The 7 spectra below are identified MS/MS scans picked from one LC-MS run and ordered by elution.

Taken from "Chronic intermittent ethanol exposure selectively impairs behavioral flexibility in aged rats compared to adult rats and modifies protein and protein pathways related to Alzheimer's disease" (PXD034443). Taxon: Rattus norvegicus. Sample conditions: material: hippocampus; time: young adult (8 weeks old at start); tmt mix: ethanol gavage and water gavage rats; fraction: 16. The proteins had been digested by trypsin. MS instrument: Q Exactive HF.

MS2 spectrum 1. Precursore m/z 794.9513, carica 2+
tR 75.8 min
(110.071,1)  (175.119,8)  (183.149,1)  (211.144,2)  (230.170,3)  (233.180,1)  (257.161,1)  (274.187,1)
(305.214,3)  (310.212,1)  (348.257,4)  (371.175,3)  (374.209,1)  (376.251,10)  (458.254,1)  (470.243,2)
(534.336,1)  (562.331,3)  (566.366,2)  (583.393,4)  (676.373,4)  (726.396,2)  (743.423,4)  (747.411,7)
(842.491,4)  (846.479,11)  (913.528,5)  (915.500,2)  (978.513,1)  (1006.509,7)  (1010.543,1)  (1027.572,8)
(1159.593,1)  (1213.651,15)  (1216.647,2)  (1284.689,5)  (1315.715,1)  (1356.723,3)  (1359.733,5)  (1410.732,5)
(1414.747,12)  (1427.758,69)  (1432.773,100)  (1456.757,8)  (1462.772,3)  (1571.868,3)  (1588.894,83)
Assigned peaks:
  175.119 y1 +R
  274.187 y2 +V
  583.393 y5 +PLV
  743.423 y6 +C[+57.0215]
  842.491 y7 +V
  913.528 y8 +A
  1027.572 y9 +N
  1213.651 y10 +W
  376.251 b1 +[+304.2071]-A
  562.331 b2 +W
  676.373 b3 +N
  747.411 b4 +A
  846.479 b5 +V
  1006.509 b6 +C[+57.0215]
  1216.647 b8 +PL
  1315.715 b9 +V
  257.161 y2-NH3
  566.366 y5-NH3
  726.396 y6-NH3
  1010.543 y9-NH3
  348.257 a1
  534.336 a2
  978.513 a6
  1588.894 precursor
  310.212 internal PLV
  371.175 internal C[+57.0215]PL
  470.243 internal VC[+57.0215]PL
  305.214 cleaved tag
Top hit: [+304.2071]-AWNAVC[+57.0215]PLVVR
Confidence: 0.99
Close rivals: none in contention
Elemental formula: C66[13C]7H118N18[15N]2O17S

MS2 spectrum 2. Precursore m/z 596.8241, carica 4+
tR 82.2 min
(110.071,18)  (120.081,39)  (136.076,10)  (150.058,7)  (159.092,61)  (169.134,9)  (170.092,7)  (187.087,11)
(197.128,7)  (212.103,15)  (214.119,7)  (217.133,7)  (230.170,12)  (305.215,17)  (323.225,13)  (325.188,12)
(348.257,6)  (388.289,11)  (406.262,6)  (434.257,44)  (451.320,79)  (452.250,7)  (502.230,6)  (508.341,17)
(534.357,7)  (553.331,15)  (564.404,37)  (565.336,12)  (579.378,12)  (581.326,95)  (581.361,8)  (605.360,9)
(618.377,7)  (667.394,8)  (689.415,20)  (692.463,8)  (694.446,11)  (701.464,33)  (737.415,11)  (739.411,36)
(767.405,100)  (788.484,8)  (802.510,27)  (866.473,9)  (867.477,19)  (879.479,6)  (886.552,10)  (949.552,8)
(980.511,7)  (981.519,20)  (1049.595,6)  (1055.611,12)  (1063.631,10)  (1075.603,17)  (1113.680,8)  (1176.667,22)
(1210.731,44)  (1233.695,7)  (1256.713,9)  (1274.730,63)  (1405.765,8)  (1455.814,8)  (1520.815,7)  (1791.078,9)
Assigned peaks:
  451.320 y1 +K[+304.2071]
  564.404 y2 +L
  701.464 y3 +H
  802.510 y4 +T
  949.552 y5 +M[+15.9949]
  1176.667 y7 +NL
  434.257 b1 +[+304.2071]-E
  581.326 b2 +F
  767.405 b3 +W
  866.473 b4 +V
  980.511 b5 +N
  406.262 a1
  553.331 a2
  739.411 a3
  212.103 internal PN
  214.119 internal VN
  325.188 internal PNL
  110.071 Imm-H
  120.081 Imm-F
  159.092 Imm-W
  305.215 cleaved tag
Top hit: [+304.2071]-EFWVNMPNLM[+15.9949]THLK[+304.2071]
Confidence: 0.95
Close rivals: none in contention
Elemental formula: C97[13C]14H172N22[15N]4O27S2

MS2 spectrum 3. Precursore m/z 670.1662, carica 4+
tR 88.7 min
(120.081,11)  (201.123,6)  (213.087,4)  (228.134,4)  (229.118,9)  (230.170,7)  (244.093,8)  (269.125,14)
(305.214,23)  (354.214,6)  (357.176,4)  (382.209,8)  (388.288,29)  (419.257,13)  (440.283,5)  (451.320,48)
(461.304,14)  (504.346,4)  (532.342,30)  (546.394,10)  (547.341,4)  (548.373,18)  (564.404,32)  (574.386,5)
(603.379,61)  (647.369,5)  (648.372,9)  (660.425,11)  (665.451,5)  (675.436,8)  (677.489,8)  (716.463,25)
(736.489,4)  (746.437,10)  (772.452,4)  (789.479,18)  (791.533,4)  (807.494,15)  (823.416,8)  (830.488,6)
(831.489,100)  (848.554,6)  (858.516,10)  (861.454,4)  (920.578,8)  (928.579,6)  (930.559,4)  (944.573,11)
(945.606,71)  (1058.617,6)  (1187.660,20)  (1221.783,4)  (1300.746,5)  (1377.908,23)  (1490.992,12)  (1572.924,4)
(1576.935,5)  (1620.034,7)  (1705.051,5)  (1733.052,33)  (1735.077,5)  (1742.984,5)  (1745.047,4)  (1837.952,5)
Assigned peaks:
  451.320 y1 +K[+304.2071]
  564.404 y2 +L
  677.489 y3 +L
  791.533 y4 +N
  848.554 y5 +G
  945.606 y6 +P
  1377.908 y7 +K[+304.2071]
  1490.992 y8 +L
  1620.034 y9 +E
  419.257 b1 +[+304.2071]-N
  532.342 b2 +L
  603.379 b3 +A
  716.463 b4 +L
  831.489 b5 +D
  944.573 b6 +I
  1058.617 b7 +N
  1187.660 b8 +E
  1300.746 b9 +L
  1733.052 b10 +K[+304.2071]
  546.394 y2-H2O
  928.579 y6-NH3
  858.516 b10-NH3^2
  504.346 a2
  1705.051 a10
  201.123 internal LD-CO
  228.134 internal IN
  229.118 internal LD
  244.093 internal NE
  269.125 internal PGN
  357.176 internal INE
  382.209 internal PGNL
  675.436 internal ELK[+304.2071]
  789.479 internal NELK[+304.2071]
  305.214 cleaved tag
Top hit: [+304.2071]-NLALDINELK[+304.2071]PGNLLK[+304.2071]
Confidence: 0.99
Close rivals: none in contention
Elemental formula: C103[13C]21H212N24[15N]6O33

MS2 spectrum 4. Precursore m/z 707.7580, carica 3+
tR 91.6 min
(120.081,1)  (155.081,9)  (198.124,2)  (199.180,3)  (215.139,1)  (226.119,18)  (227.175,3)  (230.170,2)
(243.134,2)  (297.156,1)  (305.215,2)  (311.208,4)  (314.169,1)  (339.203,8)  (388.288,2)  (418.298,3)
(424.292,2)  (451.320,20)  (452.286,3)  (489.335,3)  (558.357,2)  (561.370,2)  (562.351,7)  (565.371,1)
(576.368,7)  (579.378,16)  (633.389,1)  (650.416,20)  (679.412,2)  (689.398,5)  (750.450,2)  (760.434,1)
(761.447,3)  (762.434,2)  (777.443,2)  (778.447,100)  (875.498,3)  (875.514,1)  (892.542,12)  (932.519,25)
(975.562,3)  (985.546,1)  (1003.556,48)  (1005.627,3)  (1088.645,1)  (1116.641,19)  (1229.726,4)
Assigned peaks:
  451.320 y1 +K[+304.2071]
  579.378 y2 +Q
  650.416 y3 +A
  892.542 y5 +LE
  1005.627 y6 +L
  418.298 b1 +[+304.2071]-I
  489.335 b2 +A
  576.368 b3 +S
  778.447 b5 +MA
  875.498 b6 +P
  932.519 b7 +G
  1003.556 b8 +A
  1116.641 b9 +L
  1229.726 b10 +L
  561.370 y2-H2O
  562.351 y2-NH3
  633.389 y3-NH3
  761.447 y4-H2O
  762.434 y4-NH3
  875.514 y5-NH3
  558.357 b3-H2O
  689.398 b4-H2O
  760.434 b5-H2O
  985.546 b8-H2O
  750.450 a5
  975.562 a8
  1088.645 a9
  155.081 internal PG
  199.180 internal LL-CO
  215.139 internal LE-CO
  226.119 internal APG
  227.175 internal LL
  243.134 internal LE
  297.156 internal APGA
  314.169 internal LEA
  339.203 internal PGAL
  452.286 internal PGALL
  565.371 internal PGALLL
  305.215 cleaved tag
Top hit: [+304.2071]-IASMAPGALLLEAQK[+304.2071]
Confidence: 0.99
Close rivals: none in contention
Elemental formula: C83[13C]14H167N19[15N]4O26S

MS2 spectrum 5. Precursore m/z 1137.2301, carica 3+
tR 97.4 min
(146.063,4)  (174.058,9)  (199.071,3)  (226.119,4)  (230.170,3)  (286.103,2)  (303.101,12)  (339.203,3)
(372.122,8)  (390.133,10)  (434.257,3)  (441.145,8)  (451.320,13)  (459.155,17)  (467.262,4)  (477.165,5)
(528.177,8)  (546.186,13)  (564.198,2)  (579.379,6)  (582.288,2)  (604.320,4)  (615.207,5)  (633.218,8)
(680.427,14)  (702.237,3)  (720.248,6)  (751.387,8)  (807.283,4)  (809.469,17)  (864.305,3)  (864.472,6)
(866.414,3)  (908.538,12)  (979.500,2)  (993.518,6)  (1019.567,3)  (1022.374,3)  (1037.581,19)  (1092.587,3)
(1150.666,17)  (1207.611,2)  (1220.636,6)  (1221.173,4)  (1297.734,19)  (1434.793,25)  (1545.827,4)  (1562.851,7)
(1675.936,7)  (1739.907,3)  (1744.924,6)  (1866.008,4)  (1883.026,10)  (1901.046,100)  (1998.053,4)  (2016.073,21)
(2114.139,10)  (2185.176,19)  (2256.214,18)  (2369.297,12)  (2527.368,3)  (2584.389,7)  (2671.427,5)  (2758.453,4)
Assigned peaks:
  451.320 y1 +K[+304.2071]
  579.379 y2 +Q
  680.427 y3 +T
  809.469 y4 +E
  908.538 y5 +V
  1037.581 y6 +E
  1150.666 y7 +I
  1297.734 y8 +F
  1434.793 y9 +H
  1562.851 y10 +Q
  1675.936 y11 +L
  1901.046 y13 +PQ
  2016.073 y14 +D
  1221.173 y19^2
  174.058 b1 +[+42.0106]-M
  303.101 b2 +E
  390.133 b3 +S
  477.165 b4 +S
  564.198 b5 +S
  1019.567 y6-H2O
  1545.827 y10-NH3
  1883.026 y13-H2O
  1998.053 y14-H2O
  372.122 b3-H2O
  459.155 b4-H2O
  546.186 b5-H2O
  633.218 b6-H2O
  720.248 b7-H2O
  807.283 b8-H2O
  864.305 b9-H2O
  1022.374 b11-H2O
  146.063 a1
  226.119 internal PQ
  339.203 internal PQL
  467.262 internal PQLQ
  604.320 internal PQLQH
  751.387 internal PQLQHF
Top hit: [+42.0106]-MESSSSSSGSALAAVDPQLQHFIEVETQK[+304.2071]
Confidence: 0.99
Close rivals: none in contention
Elemental formula: C139[13C]7H234N36[15N]2O53S

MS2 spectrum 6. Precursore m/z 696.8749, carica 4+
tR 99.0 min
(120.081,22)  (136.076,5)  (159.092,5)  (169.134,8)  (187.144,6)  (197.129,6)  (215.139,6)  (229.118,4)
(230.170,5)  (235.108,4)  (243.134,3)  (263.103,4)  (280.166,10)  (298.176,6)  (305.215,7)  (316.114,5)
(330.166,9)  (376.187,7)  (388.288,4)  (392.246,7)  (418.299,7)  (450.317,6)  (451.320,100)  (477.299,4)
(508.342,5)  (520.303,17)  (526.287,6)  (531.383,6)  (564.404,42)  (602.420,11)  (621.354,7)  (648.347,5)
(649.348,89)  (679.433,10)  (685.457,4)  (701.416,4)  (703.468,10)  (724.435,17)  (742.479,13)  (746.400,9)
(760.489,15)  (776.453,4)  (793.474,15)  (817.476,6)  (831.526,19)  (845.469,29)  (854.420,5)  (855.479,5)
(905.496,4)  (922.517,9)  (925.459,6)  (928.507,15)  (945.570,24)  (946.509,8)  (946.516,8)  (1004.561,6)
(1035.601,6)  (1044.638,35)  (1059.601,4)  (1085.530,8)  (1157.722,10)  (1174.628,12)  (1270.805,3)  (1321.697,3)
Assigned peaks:
  451.320 y1 +K[+304.2071]
  564.404 y2 +I
  679.433 y3 +D
  793.474 y4 +N
  922.517 y5 +E
  1035.601 y6 +L
  392.246 b1 +[+304.2071]-S
  520.303 b2 +Q
  649.348 b3 +E
  746.400 b4 +P
  845.469 b5 +V
  946.516 b6 +T
  1059.601 b7 +L
  1174.628 b8 +D
  1321.697 b9 +F
  776.453 y4-NH3
  905.496 y5-NH3
  928.507 b6-H2O
  621.354 a3
  817.476 a5
  169.134 internal PV-CO
  187.144 internal TL-CO
  197.129 internal PV
  215.139 internal TL
  229.118 internal LD
  235.108 internal DF-CO
  243.134 internal EL
  263.103 internal DF
  280.166 internal PVT-H2O
  298.176 internal PVT
  316.114 internal DAE
  330.166 internal TLD
  376.187 internal LDF
  526.287 internal PVTLD
  120.081 Imm-F
  305.215 cleaved tag
Top hit: [+304.2071]-SQEPVTLDFLDAELENDIK[+304.2071]
Confidence: 0.99
Close rivals: none in contention
Elemental formula: C111[13C]14H200N24[15N]4O42

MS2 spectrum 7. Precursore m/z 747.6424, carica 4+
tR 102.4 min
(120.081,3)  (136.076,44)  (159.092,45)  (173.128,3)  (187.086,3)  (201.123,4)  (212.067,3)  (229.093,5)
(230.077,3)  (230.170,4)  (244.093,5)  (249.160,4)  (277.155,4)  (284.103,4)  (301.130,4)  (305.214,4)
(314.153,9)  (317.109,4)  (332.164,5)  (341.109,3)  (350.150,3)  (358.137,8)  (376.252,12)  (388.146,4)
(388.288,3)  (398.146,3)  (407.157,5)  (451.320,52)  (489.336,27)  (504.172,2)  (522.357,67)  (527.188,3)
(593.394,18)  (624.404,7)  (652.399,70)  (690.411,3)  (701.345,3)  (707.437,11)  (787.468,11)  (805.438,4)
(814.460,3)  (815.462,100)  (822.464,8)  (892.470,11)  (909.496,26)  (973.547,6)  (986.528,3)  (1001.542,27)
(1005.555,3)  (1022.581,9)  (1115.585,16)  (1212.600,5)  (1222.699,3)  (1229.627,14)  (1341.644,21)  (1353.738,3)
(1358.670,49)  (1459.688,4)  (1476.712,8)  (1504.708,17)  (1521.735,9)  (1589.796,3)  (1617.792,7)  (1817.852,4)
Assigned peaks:
  451.320 y1 +K[+304.2071]
  522.357 y2 +A
  593.394 y3 +A
  707.437 y4 +N
  822.464 y5 +D
  909.496 y6 +S
  1022.581 y7 +I
  1222.699 y9 +SL
  1353.738 y10 +M
  376.252 b1 +[+304.2071]-A
  489.336 b2 +L
  652.399 b3 +Y
  815.462 b4 +Y
  1001.542 b5 +W
  1115.585 b6 +N
  1229.627 b7 +N
  1358.670 b8 +E
  1521.735 b9 +Y
  690.411 y4-NH3
  805.438 y5-NH3
  892.470 y6-NH3
  1005.555 y7-NH3
  1212.600 b7-NH3
  1341.644 b8-NH3
  1504.708 b9-NH3
  1617.792 b10-NH3
  624.404 a3
  787.468 a4
  973.547 a5
  173.128 internal SL-CO
  201.123 internal SL
  229.093 internal NN
  230.077 internal DN
  244.093 internal NE
  249.160 internal LY-CO
  277.155 internal LY
  301.130 internal WN
  314.153 internal IMS-H2O
  317.109 internal SDN
  332.164 internal IMS
  350.150 internal YW
  358.137 internal NNE
  388.146 internal SDNA
  407.157 internal NEY
  136.076 Imm-Y
  159.092 Imm-W
  305.214 cleaved tag
Top hit: [+304.2071]-ALYYWNNEYIMSLISDNAAK[+304.2071]
Confidence: 0.99
Close rivals: none in contention
Elemental formula: C125[13C]14H209N27[15N]4O39S